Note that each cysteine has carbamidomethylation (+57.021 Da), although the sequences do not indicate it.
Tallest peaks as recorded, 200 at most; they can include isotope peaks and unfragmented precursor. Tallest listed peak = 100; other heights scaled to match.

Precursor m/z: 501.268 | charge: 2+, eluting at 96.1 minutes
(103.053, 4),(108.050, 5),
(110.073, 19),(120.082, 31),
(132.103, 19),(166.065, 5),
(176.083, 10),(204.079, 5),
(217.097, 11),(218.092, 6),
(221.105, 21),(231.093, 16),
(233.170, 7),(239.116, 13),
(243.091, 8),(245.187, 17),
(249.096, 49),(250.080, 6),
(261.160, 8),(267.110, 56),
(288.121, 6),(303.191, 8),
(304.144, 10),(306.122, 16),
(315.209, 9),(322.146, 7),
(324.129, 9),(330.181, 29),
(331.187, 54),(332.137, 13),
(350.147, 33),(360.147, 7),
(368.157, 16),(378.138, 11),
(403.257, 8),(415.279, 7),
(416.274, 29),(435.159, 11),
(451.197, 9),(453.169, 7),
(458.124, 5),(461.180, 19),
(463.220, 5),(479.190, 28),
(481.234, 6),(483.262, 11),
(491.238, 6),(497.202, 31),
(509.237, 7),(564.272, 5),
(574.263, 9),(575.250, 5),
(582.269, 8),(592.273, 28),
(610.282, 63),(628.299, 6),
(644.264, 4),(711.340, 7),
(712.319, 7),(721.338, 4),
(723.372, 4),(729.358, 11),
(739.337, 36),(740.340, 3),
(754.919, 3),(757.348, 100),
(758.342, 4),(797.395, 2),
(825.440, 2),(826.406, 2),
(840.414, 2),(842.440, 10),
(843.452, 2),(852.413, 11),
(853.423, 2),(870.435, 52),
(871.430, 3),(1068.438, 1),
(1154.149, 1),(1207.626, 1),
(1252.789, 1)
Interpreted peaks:
  110.073 H immonium
  120.082 F immonium
  132.103 y1+
  239.116 a2+
  245.187 y2+
  249.096 b2-H2O+
  261.160 internal LF
  267.110 b2+
  350.147 b3-H2O+
  368.157 b3+
  479.190 b4-H2O+
  497.202 b4+
  592.273 b5-H2O+
  610.282 b5+
  729.358 a6+
  739.337 b6-H2O+
  740.340 b6-H2O+ 13C
  757.348 b6+
  842.440 a7+
  852.413 b7-H2O+
  853.423 b7-H2O+ 13C
  870.435 b7+
Sequences that fit:
1. EHTELFLL (0.99)
Elemental formula: C47H72N10O14
Share of listed intensity explained: 56%
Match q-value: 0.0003
Observed mass: 1000.521 Da
Specificity: one end was not made by the enzyme

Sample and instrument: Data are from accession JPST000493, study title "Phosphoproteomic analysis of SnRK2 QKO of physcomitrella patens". Sample details: organism: Physcomitrella patens. The proteins were cleaved with trypsin. Acquisition was done on TripleTOF 5600.